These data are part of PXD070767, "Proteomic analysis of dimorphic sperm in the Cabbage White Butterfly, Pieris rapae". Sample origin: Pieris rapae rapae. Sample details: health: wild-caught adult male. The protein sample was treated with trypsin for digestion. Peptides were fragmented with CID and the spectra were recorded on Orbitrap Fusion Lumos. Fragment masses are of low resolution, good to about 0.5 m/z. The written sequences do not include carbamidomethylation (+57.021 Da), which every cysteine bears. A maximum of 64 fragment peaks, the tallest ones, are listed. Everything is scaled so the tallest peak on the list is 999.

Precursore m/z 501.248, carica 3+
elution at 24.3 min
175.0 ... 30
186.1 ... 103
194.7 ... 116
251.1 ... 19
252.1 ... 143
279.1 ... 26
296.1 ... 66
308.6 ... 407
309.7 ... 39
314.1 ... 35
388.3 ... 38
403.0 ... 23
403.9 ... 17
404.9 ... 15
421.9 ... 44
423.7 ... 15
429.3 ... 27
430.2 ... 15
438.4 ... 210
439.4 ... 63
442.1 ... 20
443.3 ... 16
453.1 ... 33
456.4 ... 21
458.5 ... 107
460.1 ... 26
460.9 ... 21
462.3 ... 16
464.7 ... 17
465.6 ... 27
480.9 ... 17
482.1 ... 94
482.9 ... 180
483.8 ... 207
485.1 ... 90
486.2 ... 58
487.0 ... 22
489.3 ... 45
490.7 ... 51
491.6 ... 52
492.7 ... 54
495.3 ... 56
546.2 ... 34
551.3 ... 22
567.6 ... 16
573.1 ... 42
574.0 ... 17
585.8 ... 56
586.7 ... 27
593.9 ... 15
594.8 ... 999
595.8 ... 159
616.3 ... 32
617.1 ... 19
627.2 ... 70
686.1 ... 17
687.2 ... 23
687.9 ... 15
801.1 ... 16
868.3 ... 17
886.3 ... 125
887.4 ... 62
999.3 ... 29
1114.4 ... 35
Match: GAGKPTDGSDIN(+0.98)GRR
Probability correct: 99%
Formula: C59H100N22O24; Backbone bonds with an ion: 9 of 14; Residues the ladder does not order: G1-A2, T6-D7, G8-D10, G13-R14
Identified fragments:
y1	175.0
b3	186.1
y3++	194.7
y4++	252.1
b4-H2O	296.1
y5++	308.6
y3	388.3
y8++	438.4
y13+++	458.5
y4-H2O	485.1
y10++	546.2
y11++	594.8
y5	616.3
b7	627.2
y13++	687.2
b10	886.3
b10 M+1	887.4
b11	999.3
b12	1114.4